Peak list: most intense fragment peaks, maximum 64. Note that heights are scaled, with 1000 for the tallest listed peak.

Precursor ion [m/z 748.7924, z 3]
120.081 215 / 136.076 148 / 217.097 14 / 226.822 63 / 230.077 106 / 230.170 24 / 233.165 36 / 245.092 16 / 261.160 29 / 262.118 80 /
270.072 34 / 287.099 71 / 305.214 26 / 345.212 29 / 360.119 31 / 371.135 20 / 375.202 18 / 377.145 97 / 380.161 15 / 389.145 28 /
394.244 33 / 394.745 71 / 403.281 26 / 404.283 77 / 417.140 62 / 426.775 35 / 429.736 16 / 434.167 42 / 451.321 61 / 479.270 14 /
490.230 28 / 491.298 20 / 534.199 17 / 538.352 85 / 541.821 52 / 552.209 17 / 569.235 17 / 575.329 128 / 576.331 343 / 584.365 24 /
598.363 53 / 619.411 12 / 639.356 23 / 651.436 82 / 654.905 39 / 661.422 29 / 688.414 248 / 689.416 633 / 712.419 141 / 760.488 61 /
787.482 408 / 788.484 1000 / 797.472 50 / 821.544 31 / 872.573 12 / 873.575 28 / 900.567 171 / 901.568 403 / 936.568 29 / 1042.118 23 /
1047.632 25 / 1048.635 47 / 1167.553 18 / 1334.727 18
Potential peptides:
* (+304.21)-K(+304.21)DETILDAVLSK(+304.21), probability 0.99
Intensity explained: 12%
Bonds covered: 9 of 11
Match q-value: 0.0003
Protein match: ABC transporter ATP-binding protein (Bd0995, Q6MP69)
Observed mass: 2243.355 Da
Fragment matches: whole tag = 305.214, b2(2+) = 426.775, y1 = 451.321, b3(2+) = 491.298, y2 = 538.352, b4(2+) = 541.821, b5(2+) = 598.363, y3 = 651.436, b6(2+) = 654.905, b7(2+) = 712.419, b9(2+) = 797.472, y5 = 821.544, y6 = 936.568

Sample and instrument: The sample derives from Bdellovibrio bacteriovorus HD100. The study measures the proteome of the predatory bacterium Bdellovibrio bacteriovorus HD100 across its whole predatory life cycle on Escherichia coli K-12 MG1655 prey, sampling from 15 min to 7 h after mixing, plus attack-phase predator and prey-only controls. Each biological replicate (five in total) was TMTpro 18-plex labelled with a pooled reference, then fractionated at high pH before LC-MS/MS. Conditions of this sample: strain: HD100 and K-12 MG1655; material: cell pellet; genotype: wild type; medium: Ca/HEPES buffer. Digest: trypsin. Note that the instrument was Orbitrap Fusion Lumos.